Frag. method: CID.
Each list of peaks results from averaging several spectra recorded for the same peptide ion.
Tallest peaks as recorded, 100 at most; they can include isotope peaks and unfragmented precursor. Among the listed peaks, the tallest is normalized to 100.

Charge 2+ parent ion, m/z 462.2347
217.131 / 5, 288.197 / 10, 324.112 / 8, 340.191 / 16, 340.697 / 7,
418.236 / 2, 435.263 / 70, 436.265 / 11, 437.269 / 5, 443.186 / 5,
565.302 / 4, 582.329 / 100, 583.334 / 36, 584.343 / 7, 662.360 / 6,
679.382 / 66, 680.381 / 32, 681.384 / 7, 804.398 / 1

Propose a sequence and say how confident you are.
EDPFFLR, probability 99%

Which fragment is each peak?
y2 288.197
y3 435.263
y4 582.329
y5 679.382
y5++ 340.191
y3-NH3 418.236
y4-NH3 565.302
y5-NH3 662.360
b3-H2O 324.112
y5++ 13C 340.697
y3 13C 436.265
y3 13C2 437.269
y4 13C 583.334
y4 13C2 584.343
y5 13C 680.381
y5 13C2 681.384

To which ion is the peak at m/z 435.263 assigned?
Peak at m/z 435.263, assigned y3: the last 3 residues (FLR), charge 1+.

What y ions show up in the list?
y2, y3, y4 and y5.

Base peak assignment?
m/z 582.329 is labelled y4, which refers to the last 4 residues (FFLR), charge 1+.